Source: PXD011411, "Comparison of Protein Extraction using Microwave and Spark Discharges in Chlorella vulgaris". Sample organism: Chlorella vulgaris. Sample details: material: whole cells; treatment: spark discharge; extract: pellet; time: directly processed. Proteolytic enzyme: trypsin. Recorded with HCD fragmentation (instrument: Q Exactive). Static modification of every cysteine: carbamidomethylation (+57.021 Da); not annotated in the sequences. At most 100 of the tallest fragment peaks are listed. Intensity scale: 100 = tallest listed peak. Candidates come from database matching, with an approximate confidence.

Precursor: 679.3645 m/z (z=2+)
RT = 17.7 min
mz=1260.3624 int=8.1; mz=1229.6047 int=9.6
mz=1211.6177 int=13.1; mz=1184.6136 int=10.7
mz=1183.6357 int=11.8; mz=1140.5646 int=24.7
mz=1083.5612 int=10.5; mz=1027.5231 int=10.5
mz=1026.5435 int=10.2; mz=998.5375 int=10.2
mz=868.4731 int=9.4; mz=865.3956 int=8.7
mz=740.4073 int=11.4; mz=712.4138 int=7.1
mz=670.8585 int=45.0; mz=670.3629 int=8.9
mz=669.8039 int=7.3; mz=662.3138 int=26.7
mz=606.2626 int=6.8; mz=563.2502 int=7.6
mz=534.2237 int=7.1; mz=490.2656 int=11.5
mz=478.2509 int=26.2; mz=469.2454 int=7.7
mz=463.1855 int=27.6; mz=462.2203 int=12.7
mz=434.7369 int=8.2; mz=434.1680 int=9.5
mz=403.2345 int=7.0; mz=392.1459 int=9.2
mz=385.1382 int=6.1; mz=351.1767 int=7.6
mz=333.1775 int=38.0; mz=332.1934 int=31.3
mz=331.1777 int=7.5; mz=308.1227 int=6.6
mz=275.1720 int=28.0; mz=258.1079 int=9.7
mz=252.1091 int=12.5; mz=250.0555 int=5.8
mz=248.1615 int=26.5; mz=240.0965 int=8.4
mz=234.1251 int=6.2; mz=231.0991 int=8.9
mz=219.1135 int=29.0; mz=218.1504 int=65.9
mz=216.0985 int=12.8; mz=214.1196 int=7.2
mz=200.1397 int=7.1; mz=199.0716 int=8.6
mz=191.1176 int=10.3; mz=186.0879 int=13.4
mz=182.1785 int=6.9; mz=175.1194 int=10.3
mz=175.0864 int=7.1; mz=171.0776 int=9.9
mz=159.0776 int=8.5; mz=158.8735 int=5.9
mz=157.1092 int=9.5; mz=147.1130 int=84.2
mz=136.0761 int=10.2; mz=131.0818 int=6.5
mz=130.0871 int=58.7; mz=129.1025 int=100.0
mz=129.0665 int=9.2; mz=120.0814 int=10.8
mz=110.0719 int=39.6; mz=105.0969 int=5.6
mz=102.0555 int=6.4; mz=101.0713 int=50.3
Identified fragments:
mz,ion
147.1130,y1
218.1504,y2
275.1720,y3
332.1934,y4
403.2345,y5
490.2656,y6
740.4073,b7
868.4731,b8
434.7369,b8++
478.2509,b9++
1026.5435,b10
1083.5612,b11
1140.5646,b12
1211.6177,b13
129.1025,y1-H2O
130.0871,y1-NH3
200.1397,y2-H2O
1184.6136,y13-NH3
469.2454,b9-H2O++
712.4138,a7
998.5375,a10
670.3629,precursor-H2O++
670.8585,precursor-NH3++
186.0879,internal AGG
216.0985,internal SAG
101.0713,Q immonium
First choice: RPTQGTVQSAGGAK [99%]
Modifications: none | Elemental formula: C55H96N20O20 | Monoisotopic mass: 1356.7110 Da | Precursor error: +2.6 ppm | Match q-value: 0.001 | Species: Chlorella vulgaris | Observed mass: 1356.714 Da